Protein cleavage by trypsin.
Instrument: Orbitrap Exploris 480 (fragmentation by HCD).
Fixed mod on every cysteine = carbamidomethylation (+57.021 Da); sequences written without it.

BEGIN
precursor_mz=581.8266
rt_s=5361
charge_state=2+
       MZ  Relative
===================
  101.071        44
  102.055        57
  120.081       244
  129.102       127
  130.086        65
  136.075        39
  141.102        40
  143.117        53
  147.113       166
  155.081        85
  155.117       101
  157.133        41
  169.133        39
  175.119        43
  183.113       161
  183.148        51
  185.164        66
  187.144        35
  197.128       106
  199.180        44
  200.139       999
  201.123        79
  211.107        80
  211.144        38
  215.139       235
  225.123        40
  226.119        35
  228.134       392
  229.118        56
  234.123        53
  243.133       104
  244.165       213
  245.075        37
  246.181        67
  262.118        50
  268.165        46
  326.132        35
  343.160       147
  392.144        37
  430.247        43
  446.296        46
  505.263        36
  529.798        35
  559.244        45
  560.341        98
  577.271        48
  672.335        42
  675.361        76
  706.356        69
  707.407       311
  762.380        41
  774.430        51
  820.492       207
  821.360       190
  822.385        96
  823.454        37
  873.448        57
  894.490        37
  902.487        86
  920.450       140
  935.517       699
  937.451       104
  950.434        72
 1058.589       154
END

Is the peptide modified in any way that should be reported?
No.

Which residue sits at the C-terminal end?
K, lysine.

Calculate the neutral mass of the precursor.
M = (m/z − 1.00728) × 2 = 1161.639 Da.

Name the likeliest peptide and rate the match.
- NLDIFNSIVK	very high

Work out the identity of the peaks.
120.081 is imm. F, 129.102 is y1-H2O+, 130.086 is y1-NH3+, 147.113 is y1+, 183.113 is internal SI-H2O, 200.139 is a2+, 201.123 is internal SI, 211.107 is b2-NH3+, 228.134 is b2+, 229.118 is internal LD, 234.123 is internal FN-CO, 246.181 is y2+, 262.118 is internal FN, 326.132 is b3-NH3+, 343.160 is b3+, 446.296 is y4+, 560.341 is y5+, 707.407 is y6+, 820.492 is y7+, 935.517 is y8+

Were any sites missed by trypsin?
No site was missed.

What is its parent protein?
Putative CtpA-like serine protease (BILFYP9_03199, A0A6N2W8A0, Bacteroides intestinalis), residues 38 to 47 (other genes whose proteins hold it: 7).